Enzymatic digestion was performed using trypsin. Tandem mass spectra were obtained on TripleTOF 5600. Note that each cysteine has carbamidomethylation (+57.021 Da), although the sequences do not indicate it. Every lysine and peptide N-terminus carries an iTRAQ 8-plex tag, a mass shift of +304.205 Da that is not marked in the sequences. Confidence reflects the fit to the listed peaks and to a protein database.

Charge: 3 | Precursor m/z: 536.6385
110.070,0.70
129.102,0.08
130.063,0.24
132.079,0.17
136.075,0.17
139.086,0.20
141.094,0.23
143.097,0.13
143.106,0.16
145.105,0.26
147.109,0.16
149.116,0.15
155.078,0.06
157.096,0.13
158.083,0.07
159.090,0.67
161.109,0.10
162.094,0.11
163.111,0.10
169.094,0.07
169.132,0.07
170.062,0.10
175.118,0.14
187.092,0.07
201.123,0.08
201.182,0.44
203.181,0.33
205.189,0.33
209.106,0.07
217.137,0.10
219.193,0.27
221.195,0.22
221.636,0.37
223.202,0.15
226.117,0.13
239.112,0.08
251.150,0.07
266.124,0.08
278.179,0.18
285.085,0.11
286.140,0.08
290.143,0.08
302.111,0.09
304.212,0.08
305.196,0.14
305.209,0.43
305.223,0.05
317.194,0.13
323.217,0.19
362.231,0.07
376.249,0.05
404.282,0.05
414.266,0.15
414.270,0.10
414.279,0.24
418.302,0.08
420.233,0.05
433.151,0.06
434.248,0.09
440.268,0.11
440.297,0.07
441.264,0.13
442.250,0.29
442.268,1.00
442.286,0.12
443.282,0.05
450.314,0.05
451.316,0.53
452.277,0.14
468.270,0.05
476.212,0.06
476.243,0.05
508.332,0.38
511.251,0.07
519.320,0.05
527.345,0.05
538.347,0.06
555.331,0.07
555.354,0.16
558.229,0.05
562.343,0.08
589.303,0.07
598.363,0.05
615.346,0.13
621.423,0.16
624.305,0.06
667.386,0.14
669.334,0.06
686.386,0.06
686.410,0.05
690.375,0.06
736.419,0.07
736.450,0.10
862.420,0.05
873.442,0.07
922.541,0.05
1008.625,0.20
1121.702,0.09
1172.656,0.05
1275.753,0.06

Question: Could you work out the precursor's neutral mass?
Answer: In daltons, 1606.894, from (m/z − 1.00728) × 3.

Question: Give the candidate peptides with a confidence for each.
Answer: HLMWDLGK, probability 0.99

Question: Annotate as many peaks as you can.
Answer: y1 451.316, y2 508.332, y3 621.423, y4 736.450, y5 922.541, b1 442.268, b1 2+ 221.636, b2 555.354, b2 2+ 278.179, b3 686.386, a1 414.279, DLG internal 286.140, MWD internal 433.151, H immonium 110.070, W immonium 159.090, tag ion 305.209

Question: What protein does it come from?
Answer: Succinate dehydrogenase cytochrome b560 subunit, mitochondrial (SDHC, A0ABI7XSM6), residues 149 to 156.

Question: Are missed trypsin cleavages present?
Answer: No missed sites.

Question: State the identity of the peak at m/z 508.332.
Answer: The peak at m/z 508.332 comes from y2, that is, the last 2 residues (GK), charge 1+.